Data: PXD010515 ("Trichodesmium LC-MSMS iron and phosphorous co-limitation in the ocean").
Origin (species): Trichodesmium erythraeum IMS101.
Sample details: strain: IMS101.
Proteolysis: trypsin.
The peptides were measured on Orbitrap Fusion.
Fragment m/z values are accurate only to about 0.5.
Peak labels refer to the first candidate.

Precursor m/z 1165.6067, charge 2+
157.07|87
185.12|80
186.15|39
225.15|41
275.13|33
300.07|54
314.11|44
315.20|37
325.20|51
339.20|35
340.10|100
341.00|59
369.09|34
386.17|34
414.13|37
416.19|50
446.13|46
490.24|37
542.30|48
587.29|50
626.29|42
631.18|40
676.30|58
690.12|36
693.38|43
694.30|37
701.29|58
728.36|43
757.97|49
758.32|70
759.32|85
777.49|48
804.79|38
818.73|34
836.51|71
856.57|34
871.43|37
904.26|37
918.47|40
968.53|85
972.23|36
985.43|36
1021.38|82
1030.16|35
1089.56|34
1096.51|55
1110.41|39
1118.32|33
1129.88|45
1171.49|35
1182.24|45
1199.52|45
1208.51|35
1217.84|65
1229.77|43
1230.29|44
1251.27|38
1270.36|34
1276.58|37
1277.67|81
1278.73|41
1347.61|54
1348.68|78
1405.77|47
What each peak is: a2 = 157.07, y14^2 = 759.32, b2 = 185.12, y7 = 758.32, y6 = 701.29, y12 = 1347.61, y5 = 587.29, b5 = 542.30, b12-H2O = 1199.52, b3 = 314.11, y8 = 871.43, y11 = 1276.58, y9 = 985.43, y2 = 275.13
Peptide call: AIELDPSSVAAYQNLGNALQQK (very high)
Monoisotopic mass: 2329.1914 Da; Precursor mass error: +3.2 ppm; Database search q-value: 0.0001; Protein match: TPR repeat (Tery_0116, Q11A61); Location: 218-239; Measured neutral mass: 2329.199 Da; Stretches of unproven order: A1-I2, L4-D5, P6-S8, V9-A10, Y12-Q13, A18-Q20, Q21-K22